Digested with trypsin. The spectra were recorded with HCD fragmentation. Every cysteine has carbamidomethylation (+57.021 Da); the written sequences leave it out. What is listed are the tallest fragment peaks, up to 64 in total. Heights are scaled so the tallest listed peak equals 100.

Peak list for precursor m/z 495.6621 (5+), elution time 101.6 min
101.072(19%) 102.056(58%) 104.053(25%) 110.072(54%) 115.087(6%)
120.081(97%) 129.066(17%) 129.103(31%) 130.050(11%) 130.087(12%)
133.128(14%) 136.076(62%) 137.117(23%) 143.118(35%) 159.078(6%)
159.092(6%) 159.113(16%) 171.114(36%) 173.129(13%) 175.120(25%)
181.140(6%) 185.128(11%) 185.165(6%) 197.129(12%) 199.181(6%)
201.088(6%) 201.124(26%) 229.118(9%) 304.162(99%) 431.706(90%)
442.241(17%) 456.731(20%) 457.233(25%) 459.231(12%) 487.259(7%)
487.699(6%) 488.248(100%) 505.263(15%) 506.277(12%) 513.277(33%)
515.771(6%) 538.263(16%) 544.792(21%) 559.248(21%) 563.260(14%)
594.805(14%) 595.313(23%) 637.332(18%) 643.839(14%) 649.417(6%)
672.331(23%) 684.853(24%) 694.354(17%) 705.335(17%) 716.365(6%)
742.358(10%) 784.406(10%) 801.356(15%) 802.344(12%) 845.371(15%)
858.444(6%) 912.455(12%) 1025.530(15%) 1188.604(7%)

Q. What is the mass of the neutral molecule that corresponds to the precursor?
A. A neutral mass of 2473.274 Da follows from (m/z − 1.00728) × 5.

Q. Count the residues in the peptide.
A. Residues: 21.

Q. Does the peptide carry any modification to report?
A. No, none to report.

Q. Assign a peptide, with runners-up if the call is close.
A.
1) VAAFKEEHIYPTIIGTERDER (confidence 99%)

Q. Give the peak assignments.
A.
* 102.056 = immonium E
* 110.072 = immonium H
* 120.081 = immonium F
* 136.076 = immonium Y
* 143.118 = a2
* 159.078 = internal-GT
* 171.114 = b2
* 175.120 = y1
* 304.162 = y2
* 431.706 = y7²⁺
* 456.731 = b8²⁺
* 488.248 = y8²⁺
* 513.277 = b9²⁺
* 544.792 = y9²⁺
* 594.805 = b10²⁺
* 595.313 = y10²⁺
* 643.839 = y11²⁺
* 684.853 = b12-H2O²⁺
* 716.365 = y12-H2O²⁺
* 845.371 = y7-NH3
* 912.455 = b8
* 1025.530 = b9
* 1188.604 = b10

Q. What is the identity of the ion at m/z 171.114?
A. The signal at m/z 171.114 corresponds to b2, namely the first 2 residues (VA), charge 1+.

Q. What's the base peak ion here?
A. The ion observed at m/z 488.248 is y8²⁺. It represents the last 8 residues (IGTERDER), charge 2+.